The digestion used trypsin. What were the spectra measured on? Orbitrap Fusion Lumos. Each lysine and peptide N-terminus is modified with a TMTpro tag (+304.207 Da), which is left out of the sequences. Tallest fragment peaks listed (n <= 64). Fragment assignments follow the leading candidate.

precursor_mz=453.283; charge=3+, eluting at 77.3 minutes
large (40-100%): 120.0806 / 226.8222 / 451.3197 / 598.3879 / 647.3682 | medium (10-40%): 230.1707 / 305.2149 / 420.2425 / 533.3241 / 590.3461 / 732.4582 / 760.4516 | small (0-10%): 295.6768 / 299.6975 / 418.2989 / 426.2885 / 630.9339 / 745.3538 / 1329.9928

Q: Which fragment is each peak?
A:
- y1 +K, 451.3197
- y2 +F, 598.3879
- y2++, 299.6975
- b1 +D, 420.2425
- b2 +L, 533.3241
- b3 +G, 590.3461
- b4 +G, 647.3682
- b5 +L, 760.4516
- a5, 732.4582
- Imm-F, 120.0806
- tag ion, 305.2149

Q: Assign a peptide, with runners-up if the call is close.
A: DLGGLFK (99%)